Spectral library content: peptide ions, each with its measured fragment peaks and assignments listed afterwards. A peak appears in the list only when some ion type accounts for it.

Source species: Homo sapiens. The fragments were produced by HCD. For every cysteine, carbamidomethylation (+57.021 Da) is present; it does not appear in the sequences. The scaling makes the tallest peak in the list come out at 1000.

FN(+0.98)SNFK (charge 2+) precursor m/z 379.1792
> 120.0808 1000 <immonium F>
> 129.1022 157 <y1-H2O>
> 130.0863 56 <y1-NH3>
> 147.1129 70 <y1>
> 202.0829 59 <internal-SN>
> 235.1075 95 <a2>
> 263.1029 83 <b2>
> 294.1808 131 <y2>
> 317.1099 66 <internal-N(+0.98)SN>
> 408.2239 28 <y3>
> 495.2549 392 <y4>
> 592.2770 68 <y5-H2O>
> 610.2829 513 <y5>
Posterior probability: 0.99

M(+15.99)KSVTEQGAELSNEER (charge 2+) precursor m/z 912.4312
> 158.0928 55 <y1-NH3>
> 159.1133 93 <internal-SV-CO>
> 175.1194 524 <y1>
> 187.1082 68 <internal-SV>
> 212.1398 1000 <b2-CH4SO>
> 231.0983 62 <internal-TE>
> 258.1092 60 <internal-EQ>
> 258.1279 118 <b2-H2O>
> 259.1120 102 <b2-NH3>
> 276.1385 989 <b2>
> 288.1565 66 <internal-SVT>
> 299.1723 254 <b3-CH4SO>
> 304.1624 390 <y2>
> 345.1602 182 <b3-H2O>
> 359.1574 58 <internal-TEQ>
> 363.1707 426 <b3>
> 398.2408 118 <b4-CH4SO>
> 433.2058 77 <y3>
> 434.2441 70 <a4>
> 444.2283 89 <b4-H2O>
> 462.2398 123 <b4>
> 530.2209 61 <y4-NH3>
> 547.2486 124 <y4>
> 634.2809 315 <y5>
> 747.3660 378 <y6>
> 876.4095 249 <y7>
> 947.4459 196 <y8>
> 1004.4673 870 <y9>
> 1114.5128 67 <y10-H2O>
> 1115.5021 215 <y10-NH3>
> 1132.5255 443 <y10>
> 1243.5630 59 <y11-H2O>
> 1244.5575 63 <y11-H2O M+1>
> 1261.5695 351 <y11>
> 1345.6025 61 <y12-NH3>
> 1362.6166 417 <y12>
> 1363.6183 431 <y12 M+1>
> 1461.6836 110 <y13>
> 1462.6873 148 <y13 M+1>
> 1548.7175 219 <y14>
> 1549.7198 270 <y14 M+1>
Posterior probability: 0.99

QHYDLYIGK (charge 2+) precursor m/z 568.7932
> 110.0717 205 <immonium H>
> 129.1028 511 <y1-H2O>
> 130.0864 218 <y1-NH3>
> 136.0765 466 <immonium Y>
> 147.1131 304 <y1>
> 186.1246 273 <y2-H2O>
> 187.1087 61 <y2-NH3>
> 204.1351 1000 <y2>
> 248.1151 327 <b2-H2O>
> 249.0988 896 <b2-NH3>
> 266.1260 173 <b2>
> 317.2203 447 <y3>
> 392.1827 385 <internal-YDL>
> 412.1648 86 <b3-NH3>
> 480.2824 235 <y4>
> 504.7637 245 <y8(2+)>
> 526.2061 241 <b4-H2O>
> 527.1896 672 <b4-NH3>
> 555.2473 55 <internal-YDLY>
> 559.7861 650 <precursor-H2O(2+)>
> 593.3683 208 <y5>
> 639.2885 358 <b5-H2O>
> 640.2748 629 <b5-NH3>
> 708.3952 287 <y6>
> 802.3524 416 <b6-H2O>
> 871.4591 591 <y7>
> 915.4313 92 <b7-H2O>
Posterior probability: 0.99

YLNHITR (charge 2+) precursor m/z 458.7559
> 110.0720 67 <immonium H>
> 136.0762 765 <immonium Y>
> 158.0930 18 <y1-NH3>
> 175.1197 125 <y1>
> 223.1562 29 <internal-HI-CO>
> 224.1156 26 <internal-NH-CO>
> 228.1356 20 <internal-LN>
> 249.1606 630 <a2>
> 251.1499 33 <internal-HI>
> 252.1100 117 <internal-NH>
> 263.6594 174 <y4(2+)>
> 276.1676 172 <y2>
> 277.1548 127 <b2>
> 312.1677 115 <b5-H2O(2+)>
> 320.6810 227 <y5(2+)>
> 365.1944 93 <internal-LNH>
> 368.2186 14 <y6-H2O(2+)>
> 368.7101 103 <y6-NH3(2+)>
> 372.2256 11 <y3-NH3>
> 377.2232 158 <y6(2+)>
> 389.2520 300 <y3>
> 391.1998 24 <b3>
> 449.7500 16 <precursor-H2O(2+)>
> 450.2417 104 <precursor-NH3(2+)>
> 478.2782 11 <internal-LNHI>
> 500.2633 49 <a4>
> 509.2854 29 <y4-NH3>
> 511.2296 12 <b4-NH3>
> 526.3116 398 <y4>
> 528.2552 28 <b4>
> 622.3434 20 <y5-H2O>
> 623.3284 162 <b5-H2O>
> 640.3547 1000 <y5>
> 736.4129 44 <y6-NH3>
> 753.4391 196 <y6>
Posterior probability: 0.99

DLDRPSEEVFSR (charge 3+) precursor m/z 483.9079
> 120.0816 152 <immonium F>
> 175.1199 91 <y1>
> 201.1244 875 <a2>
> 205.1144 26 <y3(2+)>
> 229.1194 122 <b2>
> 245.1261 31 <y2-NH3>
> 262.1523 133 <y2>
> 272.1362 28 <internal-DR>
> 409.2216 493 <y3>
> 471.7126 30 <b8(2+)>
> 475.7352 40 <y8(2+)>
> 500.2497 46 <b4>
> 508.2905 251 <y4>
> 544.7827 31 <y9-H2O(2+)>
> 545.2769 29 <y9-NH3(2+)>
> 553.7856 215 <y9(2+)>
> 602.2950 174 <y10-H2O(2+)>
> 611.2994 1000 <y10(2+)>
> 619.3265 39 <y5-H2O>
> 620.3118 43 <y5-NH3>
> 637.3348 145 <y5>
> 667.8404 42 <y11(2+)>
> 668.3451 49 <y11(2+) M+1>
> 684.3350 51 <b6>
> 766.3785 26 <y6>
> 785.3828 43 <a7>
> 813.3783 148 <b7>
> 914.4197 37 <a8>
> 924.4139 34 <b8-H2O>
> 942.4211 251 <b8>
> 950.4615 89 <y8>
Posterior probability: 0.99

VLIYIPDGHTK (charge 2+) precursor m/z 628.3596
> 110.0716 233 <immonium H>
> 129.1025 222 <y1-H2O>
> 130.0865 38 <y1-NH3>
> 136.0759 306 <immonium Y>
> 147.1131 67 <y1>
> 167.0931 41 <internal-GH-CO>
> 185.1651 961 <a2>
> 195.0880 76 <internal-GH>
> 199.1808 117 <internal-LI-CO>
> 213.0881 43 <internal-PD>
> 213.1601 967 <b2>
> 227.1756 147 <internal-LI>
> 239.1144 43 <internal-HT>
> 248.1606 87 <y2>
> 249.1602 437 <internal-IY-CO>
> 277.1553 335 <internal-IY>
> 296.1364 61 <internal-GHT>
> 326.2446 229 <b3>
> 367.2099 58 <y3-H2O>
> 383.1918 36 <internal-IPDG>
> 385.2201 111 <y3>
> 390.2392 87 <internal-LIY>
> 407.1680 263 <internal-PDGH>
> 424.2306 130 <y4-H2O>
> 442.2416 323 <y4>
> 461.3145 35 <a4>
> 489.3098 36 <b4>
> 508.2162 135 <internal-PDGHT>
> 557.2672 43 <y5>
> 636.3118 287 <y6-H2O>
> 654.3218 1000 <y6>
> 749.3967 45 <y7-H2O>
> 767.4064 172 <y7>
> 912.4609 40 <y8-H2O>
> 930.4706 185 <y8>
> 1043.5549 89 <y9>
Posterior probability: 0.99